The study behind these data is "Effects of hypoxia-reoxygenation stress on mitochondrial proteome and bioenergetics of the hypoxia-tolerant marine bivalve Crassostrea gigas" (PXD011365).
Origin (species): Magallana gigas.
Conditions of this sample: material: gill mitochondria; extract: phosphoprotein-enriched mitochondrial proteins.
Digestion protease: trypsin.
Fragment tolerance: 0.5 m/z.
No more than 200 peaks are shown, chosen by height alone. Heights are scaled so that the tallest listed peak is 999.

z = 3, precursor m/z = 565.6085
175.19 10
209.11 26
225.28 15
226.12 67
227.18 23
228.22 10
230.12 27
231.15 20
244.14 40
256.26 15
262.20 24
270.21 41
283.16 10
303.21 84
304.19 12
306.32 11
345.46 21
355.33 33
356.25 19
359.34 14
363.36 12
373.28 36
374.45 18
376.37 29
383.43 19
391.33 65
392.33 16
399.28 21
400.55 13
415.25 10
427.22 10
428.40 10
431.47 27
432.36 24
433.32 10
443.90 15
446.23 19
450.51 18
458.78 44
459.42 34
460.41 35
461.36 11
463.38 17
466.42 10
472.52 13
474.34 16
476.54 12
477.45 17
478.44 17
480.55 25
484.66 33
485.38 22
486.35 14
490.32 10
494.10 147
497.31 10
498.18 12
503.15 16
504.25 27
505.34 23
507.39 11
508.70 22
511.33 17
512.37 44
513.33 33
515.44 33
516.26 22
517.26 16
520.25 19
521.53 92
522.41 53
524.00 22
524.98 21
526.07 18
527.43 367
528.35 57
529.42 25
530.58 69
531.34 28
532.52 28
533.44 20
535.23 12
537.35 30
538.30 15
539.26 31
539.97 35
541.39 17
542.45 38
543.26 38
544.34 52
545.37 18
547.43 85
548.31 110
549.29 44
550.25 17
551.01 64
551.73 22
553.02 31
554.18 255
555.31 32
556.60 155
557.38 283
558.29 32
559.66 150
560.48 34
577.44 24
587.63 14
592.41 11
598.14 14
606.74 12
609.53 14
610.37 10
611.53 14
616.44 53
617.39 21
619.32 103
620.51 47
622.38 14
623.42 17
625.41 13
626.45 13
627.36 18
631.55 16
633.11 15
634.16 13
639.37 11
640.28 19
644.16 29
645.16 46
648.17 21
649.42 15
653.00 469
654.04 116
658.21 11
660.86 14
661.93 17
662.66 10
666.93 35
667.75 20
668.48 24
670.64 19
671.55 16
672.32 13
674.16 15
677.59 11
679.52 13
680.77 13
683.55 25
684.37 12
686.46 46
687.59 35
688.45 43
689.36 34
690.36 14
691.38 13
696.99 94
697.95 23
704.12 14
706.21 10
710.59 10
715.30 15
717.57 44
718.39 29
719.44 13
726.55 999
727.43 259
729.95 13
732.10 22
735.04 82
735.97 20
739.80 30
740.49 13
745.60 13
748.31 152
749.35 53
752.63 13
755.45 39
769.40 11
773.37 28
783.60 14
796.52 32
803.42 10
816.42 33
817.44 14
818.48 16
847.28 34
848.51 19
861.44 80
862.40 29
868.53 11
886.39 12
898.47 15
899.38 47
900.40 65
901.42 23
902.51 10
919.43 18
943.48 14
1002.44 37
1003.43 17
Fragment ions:
- 244.14: b_2
- 303.21: y_2
- 391.33: b_3
- 392.33: b_3 isotope
- 527.43: y_12^3+
- 653.00: y_10^2+
- 696.99: b_11^2+
- 726.55: y_11^2+
What it could be:
- DKFWAQTEKEEQR (99%)
Elemental formula: C74H111N21O25
Mass error: -1.4 ppm
Cleavages seen: 4 of 12
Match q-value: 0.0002